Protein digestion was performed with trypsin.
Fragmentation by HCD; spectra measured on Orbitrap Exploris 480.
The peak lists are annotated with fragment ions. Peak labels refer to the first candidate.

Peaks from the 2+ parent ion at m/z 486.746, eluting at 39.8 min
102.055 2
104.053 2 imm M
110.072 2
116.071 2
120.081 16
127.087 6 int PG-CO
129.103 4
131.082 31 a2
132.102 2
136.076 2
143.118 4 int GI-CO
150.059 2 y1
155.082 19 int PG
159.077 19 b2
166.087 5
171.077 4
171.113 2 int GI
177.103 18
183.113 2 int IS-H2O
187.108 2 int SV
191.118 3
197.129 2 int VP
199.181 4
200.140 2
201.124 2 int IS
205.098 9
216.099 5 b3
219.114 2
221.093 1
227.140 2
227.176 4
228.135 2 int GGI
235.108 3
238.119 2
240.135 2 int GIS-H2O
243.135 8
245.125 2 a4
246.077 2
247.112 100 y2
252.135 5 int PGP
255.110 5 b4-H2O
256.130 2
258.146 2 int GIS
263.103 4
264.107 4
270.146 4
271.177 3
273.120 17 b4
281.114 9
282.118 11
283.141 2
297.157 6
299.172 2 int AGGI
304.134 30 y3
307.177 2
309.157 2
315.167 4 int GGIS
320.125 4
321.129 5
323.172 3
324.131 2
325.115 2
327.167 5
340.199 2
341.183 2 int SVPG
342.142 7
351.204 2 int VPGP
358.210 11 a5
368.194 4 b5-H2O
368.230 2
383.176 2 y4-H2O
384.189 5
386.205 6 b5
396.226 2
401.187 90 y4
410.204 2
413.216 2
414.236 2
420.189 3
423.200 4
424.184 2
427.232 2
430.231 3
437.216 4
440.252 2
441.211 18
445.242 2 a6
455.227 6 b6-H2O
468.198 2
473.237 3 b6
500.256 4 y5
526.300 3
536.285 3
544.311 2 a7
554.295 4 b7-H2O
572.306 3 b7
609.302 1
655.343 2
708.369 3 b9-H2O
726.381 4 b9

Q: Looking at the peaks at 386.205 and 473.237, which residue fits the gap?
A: Here the gap is 87.032, a match for serine (S) with its residue mass of 87.032.

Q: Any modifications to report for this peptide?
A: None.

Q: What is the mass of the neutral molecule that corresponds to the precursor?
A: Computed: 971.477 Da. Method: (m/z − 1.00728) × 2.

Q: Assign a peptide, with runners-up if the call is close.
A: SAGGISVPGPM, 0.99

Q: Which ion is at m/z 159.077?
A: The peak at m/z 159.077 is assigned to b2, which represents the first 2 residues (SA), charge 1+.

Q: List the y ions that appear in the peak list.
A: y1, y2, y3, y4 and y5.